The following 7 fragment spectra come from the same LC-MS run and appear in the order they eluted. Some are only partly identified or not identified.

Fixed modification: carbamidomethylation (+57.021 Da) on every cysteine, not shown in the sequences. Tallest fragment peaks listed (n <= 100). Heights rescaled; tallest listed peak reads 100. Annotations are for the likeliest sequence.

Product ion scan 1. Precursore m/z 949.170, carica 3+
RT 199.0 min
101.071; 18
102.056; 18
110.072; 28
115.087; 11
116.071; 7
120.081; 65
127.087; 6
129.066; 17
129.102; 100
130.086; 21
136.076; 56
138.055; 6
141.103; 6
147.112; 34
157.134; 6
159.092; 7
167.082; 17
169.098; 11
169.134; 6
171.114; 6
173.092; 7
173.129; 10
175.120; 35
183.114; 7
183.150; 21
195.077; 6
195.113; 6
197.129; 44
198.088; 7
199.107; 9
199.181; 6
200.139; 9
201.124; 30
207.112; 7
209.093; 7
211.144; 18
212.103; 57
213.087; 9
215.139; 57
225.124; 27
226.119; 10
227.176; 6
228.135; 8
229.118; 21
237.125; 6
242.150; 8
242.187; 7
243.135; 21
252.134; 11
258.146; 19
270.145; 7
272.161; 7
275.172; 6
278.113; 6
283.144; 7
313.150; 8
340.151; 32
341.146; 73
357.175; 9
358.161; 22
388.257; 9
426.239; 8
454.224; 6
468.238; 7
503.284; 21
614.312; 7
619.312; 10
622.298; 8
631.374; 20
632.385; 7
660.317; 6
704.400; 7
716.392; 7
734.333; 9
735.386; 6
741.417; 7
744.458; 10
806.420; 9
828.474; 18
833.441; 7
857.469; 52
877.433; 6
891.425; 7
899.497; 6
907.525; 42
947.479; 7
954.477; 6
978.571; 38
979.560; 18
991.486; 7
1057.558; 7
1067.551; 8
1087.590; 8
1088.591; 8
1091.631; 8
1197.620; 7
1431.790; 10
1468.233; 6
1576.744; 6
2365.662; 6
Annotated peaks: 101.071 is immonium Q; 102.056 is a1+; 129.102 is y1-H2O+; 130.086 is y1-NH3+; 136.076 is immonium Y; 147.112 is y1+; 215.139 is a2+; 225.124 is b2-H2O+; 243.135 is b2+; 258.146 is y2-NH3+; 275.172 is y2+; 340.151 is b3-H2O+; 341.146 is PNE internal; 357.175 is NEI internal; 358.161 is b3+; 388.257 is y3+; 503.284 is y4+; 631.374 is y5+; 716.392 is y12++; 744.458 is y6+; 877.433 is b15++; 907.525 is y7+; 978.571 is y8+; 1091.631 is y9+; 1431.790 is y12+
Candidate sequences: {"ELDLEENKLESLPNEIAYLKDLQK isolated at M+1": "fairly high, 90%"}
Chemical formula: C126H206N30O44
Calculated mass: 2843.4804 Da
Bond coverage: 12 of 23
Organism: Homo sapiens
Measured neutral mass: 2844.488 Da (M+1 peak)
Stretches of unproven order: E1-L2, L4-L12, P13-E15

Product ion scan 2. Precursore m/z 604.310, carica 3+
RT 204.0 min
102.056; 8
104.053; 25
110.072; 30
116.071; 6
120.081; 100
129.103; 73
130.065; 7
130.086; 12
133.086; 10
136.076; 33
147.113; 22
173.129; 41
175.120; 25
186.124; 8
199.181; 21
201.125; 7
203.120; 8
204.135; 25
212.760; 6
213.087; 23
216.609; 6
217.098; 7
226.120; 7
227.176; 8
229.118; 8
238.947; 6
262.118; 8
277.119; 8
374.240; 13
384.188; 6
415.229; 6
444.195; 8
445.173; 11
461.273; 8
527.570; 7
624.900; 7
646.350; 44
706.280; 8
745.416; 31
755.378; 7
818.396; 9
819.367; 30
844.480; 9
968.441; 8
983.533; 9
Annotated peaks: 102.056 is immonium E; 104.053 is immonium M; 120.081 is immonium F; 129.103 is y1-H2O+; 130.086 is y1-NH3+; 147.113 is y1+; 186.124 is y2-H2O+; 204.135 is y2+; 262.118 is FN internal; 277.119 is FE internal; 374.240 is y4+; 444.195 is b4-H2O+; 445.173 is b4-NH3+; 461.273 is y5+; 646.350 is y7+; 706.280 is b6-NH3+; 745.416 is y8+; 819.367 is b7-NH3+; 844.480 is y9+
Candidate sequences: {"QGFEFNIMVVGQSGLGK": "fairly high, 90%"}
Chemical formula: C81H127N21O24S
Calculated mass: 1809.9084 Da
Bond coverage: 7 of 16
Organism: Homo sapiens
Measured neutral mass: 1809.908 Da
Stretches of unproven order: Q1-M8, G11-Q12, G14-L15

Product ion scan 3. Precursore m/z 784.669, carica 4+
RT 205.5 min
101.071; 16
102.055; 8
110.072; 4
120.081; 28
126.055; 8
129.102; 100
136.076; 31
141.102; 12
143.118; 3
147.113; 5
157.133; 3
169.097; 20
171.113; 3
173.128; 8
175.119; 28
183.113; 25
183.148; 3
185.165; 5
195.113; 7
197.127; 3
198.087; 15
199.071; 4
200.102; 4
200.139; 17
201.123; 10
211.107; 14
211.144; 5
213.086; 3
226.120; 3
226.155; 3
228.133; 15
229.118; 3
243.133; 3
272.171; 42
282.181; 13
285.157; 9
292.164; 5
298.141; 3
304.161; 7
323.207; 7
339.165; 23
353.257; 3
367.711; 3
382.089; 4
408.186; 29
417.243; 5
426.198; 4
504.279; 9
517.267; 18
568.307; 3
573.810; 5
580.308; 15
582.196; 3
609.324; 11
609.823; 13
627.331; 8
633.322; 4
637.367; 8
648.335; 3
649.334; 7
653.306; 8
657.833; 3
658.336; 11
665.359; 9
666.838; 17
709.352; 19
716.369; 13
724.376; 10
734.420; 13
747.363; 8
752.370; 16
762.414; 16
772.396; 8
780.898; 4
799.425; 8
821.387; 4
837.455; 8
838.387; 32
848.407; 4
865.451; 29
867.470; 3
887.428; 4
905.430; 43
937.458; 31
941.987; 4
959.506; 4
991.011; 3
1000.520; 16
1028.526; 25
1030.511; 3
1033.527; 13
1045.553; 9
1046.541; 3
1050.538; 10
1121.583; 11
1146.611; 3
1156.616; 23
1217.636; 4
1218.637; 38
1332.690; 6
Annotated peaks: 102.055 is immonium E; 120.081 is immonium F; 136.076 is immonium Y; 175.119 is y1+; 282.181 is IPA internal; 292.164 is PPP internal; 304.161 is y2+; 323.207 is KPP internal; 417.243 is y3+; 517.267 is y8-NH3++; 568.307 is PKDNI internal; 580.308 is y4+; 609.823 is y10++; 627.331 is b10++; 649.334 is PPPKDN internal; 653.306 is b5+; 665.359 is PPKDNI internal; 709.352 is y5+; 724.376 is b12++; 752.370 is b6+; 772.396 is y13-NH3++; 780.898 is y13++; 837.455 is a7+; 838.387 is y6+; 865.451 is b7+; 937.458 is y7+; 941.987 is y16++; 959.506 is b16++; 1000.520 is a8+; 1028.526 is b8+; 1033.527 is y8-NH3+; 1045.553 is y18-H2O++; 1050.538 is y8+; 1121.583 is y9+; 1156.616 is b9+; 1218.637 is y10+; 1332.690 is b11-H2O+
Candidate sequences: {"ADRYFVLYKPPPKDNIPALVEEYLER": "high, 99%"}
Chemical formula: C147H223N35O41
Calculated mass: 3134.6441 Da
Bond coverage: 18 of 25
Organism: Homo sapiens
Measured neutral mass: 3134.647 Da
Stretches of unproven order: A1-F5, D14-I16

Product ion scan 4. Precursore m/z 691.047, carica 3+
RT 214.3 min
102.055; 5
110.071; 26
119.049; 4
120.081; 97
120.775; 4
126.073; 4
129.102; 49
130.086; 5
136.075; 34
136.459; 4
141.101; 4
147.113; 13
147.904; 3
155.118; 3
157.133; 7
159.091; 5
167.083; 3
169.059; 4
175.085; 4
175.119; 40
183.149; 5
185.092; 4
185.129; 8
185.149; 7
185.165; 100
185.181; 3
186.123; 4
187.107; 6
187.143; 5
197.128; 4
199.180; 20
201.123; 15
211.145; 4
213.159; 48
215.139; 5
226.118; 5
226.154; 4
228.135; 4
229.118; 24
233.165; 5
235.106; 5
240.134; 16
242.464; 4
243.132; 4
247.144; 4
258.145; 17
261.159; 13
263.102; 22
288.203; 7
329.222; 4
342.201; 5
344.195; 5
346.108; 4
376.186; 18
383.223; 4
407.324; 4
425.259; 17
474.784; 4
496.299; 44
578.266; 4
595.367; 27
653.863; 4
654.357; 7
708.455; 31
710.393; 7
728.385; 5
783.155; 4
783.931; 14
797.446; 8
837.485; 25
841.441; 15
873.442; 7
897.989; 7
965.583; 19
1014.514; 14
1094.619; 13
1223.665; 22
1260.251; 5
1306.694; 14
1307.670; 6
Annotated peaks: 102.055 is immonium E; 110.071 is immonium H; 120.081 is immonium F; 175.119 is y1+; 185.165 is a2+; 201.123 is LD-CO internal; 213.159 is b2+; 215.139 is EL-CO internal; 229.118 is LD internal; 233.165 is FL-CO internal; 235.106 is DF-CO internal; 240.134 is EK-H2O internal; 243.132 is EL internal; 258.145 is EK internal; 261.159 is FL internal; 263.102 is DF internal; 288.203 is y2+; 342.201 is LLD internal; 376.186 is LDF internal; 425.259 is y3+; 474.784 is y8-NH3++; 496.299 is y4+; 595.367 is y5+; 708.455 is y6+; 837.485 is y7+; 841.441 is y14-CH4SO++; 873.442 is y14++; 965.583 is y8+; 1094.619 is y9+; 1223.665 is y10+
Candidate sequences: {"VLLDFLM[+15.9949]EEKELVAHLR": "high, 99%"}
Chemical formula: C94H155N23O27S
Calculated mass: 2070.1183 Da
Bond coverage: 12 of 16
Organism: Homo sapiens
Measured neutral mass: 2070.119 Da
Stretches of unproven order: V1-L2, D4-M7

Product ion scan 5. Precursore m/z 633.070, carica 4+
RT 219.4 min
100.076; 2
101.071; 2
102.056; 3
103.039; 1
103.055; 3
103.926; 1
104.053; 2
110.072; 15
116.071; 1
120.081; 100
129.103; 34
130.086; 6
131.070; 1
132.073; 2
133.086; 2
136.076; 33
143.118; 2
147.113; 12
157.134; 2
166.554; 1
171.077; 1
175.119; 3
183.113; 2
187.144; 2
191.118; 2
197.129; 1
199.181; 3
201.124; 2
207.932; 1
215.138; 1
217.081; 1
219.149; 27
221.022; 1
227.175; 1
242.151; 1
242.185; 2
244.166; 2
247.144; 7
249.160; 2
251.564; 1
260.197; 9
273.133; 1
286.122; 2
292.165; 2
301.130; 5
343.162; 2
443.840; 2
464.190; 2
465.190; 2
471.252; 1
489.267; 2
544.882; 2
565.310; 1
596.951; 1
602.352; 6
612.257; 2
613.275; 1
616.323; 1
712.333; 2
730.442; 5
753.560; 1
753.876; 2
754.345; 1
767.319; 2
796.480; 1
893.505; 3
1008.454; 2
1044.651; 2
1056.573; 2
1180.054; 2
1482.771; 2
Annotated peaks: 104.053 is immonium M; 110.072 is immonium H; 120.081 is immonium F; 129.103 is y1-H2O+; 130.086 is y1-NH3+; 136.076 is immonium Y; 147.113 is y1+; 219.149 is a2+; 242.185 is y2-H2O+; 247.144 is b2+; 260.197 is y2+; 273.133 is YH-CO internal; 292.165 is YK internal; 301.130 is YH internal; 343.162 is LND internal; 464.190 is YHY internal; 471.252 is y4-H2O+; 489.267 is y4+; 602.352 is y5+; 730.442 is y6+; 893.505 is y7+; 1056.573 is y8+
Candidate sequences: {"FVATMYHYLQ[+0.9840]FAYYKLNDLK": "low, 60%", "FVATMYHYLQFAYYKLNDLK isolated at M+1": "very low, 30%"}
The 1 Da shift has two readings: isotope or deamidation.
Organism: Homo sapiens
Measured neutral mass: 2528.251 Da

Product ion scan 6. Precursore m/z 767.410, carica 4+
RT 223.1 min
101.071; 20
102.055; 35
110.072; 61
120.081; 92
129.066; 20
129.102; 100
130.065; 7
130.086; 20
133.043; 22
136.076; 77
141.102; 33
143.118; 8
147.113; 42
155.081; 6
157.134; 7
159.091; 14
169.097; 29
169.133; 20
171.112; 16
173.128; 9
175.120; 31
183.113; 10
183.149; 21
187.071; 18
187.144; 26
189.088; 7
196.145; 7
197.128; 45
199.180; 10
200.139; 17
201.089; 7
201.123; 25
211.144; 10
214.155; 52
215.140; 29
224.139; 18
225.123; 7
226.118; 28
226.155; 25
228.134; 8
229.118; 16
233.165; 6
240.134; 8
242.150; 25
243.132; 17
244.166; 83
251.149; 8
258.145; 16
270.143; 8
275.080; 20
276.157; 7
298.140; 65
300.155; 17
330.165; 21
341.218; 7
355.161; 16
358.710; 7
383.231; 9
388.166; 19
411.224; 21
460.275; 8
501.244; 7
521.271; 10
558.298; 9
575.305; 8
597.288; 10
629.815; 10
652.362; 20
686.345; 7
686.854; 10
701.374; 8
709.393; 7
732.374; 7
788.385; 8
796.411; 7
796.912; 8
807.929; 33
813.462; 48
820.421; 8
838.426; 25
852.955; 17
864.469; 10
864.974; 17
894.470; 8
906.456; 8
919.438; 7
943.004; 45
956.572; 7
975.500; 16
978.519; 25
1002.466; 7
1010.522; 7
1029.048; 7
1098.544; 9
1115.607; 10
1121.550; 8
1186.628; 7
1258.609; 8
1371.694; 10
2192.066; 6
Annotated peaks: 101.071 is a1+; 102.055 is immonium E; 110.072 is immonium H; 129.102 is y1-H2O+; 130.086 is y1-NH3+; 133.043 is immonium C(cam); 147.113 is y1+; 214.155 is a2+; 224.139 is b2-H2O+; 225.123 is b2-NH3+; 226.155 is y2-H2O+; 242.150 is b2+; 244.166 is y2+; 298.140 is PAE internal; 300.155 is EIG internal; 330.165 is TLD internal; 341.218 is NLI internal; 388.166 is LCN internal; 411.224 is LPAE internal; 501.244 is LCNL internal; 521.271 is b5-H2O+; 558.298 is y9++; 597.288 is PAEIGE internal; 652.362 is b6+; 709.393 is b7+; 807.929 is y14++; 820.421 is b8-H2O+; 838.426 is b8+; 864.469 is y15++; 864.974 is y15++ isotope; 978.519 is y8+; 1115.607 is y9+; 1186.628 is y10+
Candidate sequences: {"QLPAEIGELCNLITLDVAHNQLEHLPK isolated at M+1": "fairly high, 90%"}
Chemical formula: C135H221N37O42S
Calculated mass: 3064.6016 Da
Bond coverage: 11 of 26
Organism: Homo sapiens
Measured neutral mass: 3065.611 Da (M+1 peak)
Stretches of unproven order: Q1-L2, P3-I6, L9-L12, T14-V17, N20-L25

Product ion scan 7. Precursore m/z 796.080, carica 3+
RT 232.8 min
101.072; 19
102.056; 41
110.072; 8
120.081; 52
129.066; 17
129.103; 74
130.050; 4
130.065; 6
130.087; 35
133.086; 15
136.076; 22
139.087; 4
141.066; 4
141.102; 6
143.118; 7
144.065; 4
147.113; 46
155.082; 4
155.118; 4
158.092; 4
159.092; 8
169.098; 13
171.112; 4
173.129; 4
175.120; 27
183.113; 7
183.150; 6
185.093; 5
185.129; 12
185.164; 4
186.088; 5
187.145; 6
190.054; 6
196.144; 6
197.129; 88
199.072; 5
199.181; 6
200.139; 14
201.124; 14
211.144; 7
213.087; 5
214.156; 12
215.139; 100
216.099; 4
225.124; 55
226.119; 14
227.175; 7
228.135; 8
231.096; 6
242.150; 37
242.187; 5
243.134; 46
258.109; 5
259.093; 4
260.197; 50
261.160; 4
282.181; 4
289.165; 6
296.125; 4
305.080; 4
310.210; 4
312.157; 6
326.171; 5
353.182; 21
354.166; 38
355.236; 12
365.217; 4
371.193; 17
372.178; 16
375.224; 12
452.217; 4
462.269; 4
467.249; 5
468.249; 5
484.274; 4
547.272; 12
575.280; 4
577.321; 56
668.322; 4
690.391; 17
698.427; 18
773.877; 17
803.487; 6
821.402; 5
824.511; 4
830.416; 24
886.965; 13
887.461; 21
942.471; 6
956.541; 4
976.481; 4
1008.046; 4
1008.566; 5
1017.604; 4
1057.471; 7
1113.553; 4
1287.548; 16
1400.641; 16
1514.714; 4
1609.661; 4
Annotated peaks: 101.072 is immonium Q; 102.056 is a1+; 129.103 is y1-H2O+; 130.087 is y1-NH3+; 147.113 is y1+; 159.092 is immonium W; 215.139 is a2+; 225.124 is b2-H2O+; 242.187 is y2-H2O+; 243.134 is b2+; 260.197 is y2+; 353.182 is ELQ-H2O internal; 354.166 is b3-H2O+; 355.236 is LQI internal; 371.193 is ELQ internal; 372.178 is b3+; 375.224 is y3+; 467.249 is b4-H2O+; 484.274 is LELQ internal; 547.272 is y5+; 773.877 is y13++; 821.402 is y14-H2O++; 830.416 is y14++; 886.965 is y15++; 887.461 is y15++ isotope; 942.471 is y16-NH3++
Candidate sequences: {"ELELQILTEAIRNWEGDDIK isolated at M+1": "medium, 80%", "ELELQ[+0.9840]ILTEAIRNWEGDDIK": "very low, 10%"}
The 1 Da shift has two readings: isotope or deamidation.
Organism: Homo sapiens
Measured neutral mass: 2385.218 Da (M+1 peak)

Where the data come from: Species sampled: Homo sapiens. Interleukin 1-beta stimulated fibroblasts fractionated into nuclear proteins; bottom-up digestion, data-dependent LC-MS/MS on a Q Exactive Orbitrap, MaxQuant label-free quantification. Sample details: material: fibroblast cells; treatment: interleukin 1-beta; extract: nuclear protein fraction; method: data-dependent LC-MS/MS, Q Exactive, label-free. Cleaved with trypsin. Spectra were acquired by HCD fragmentation.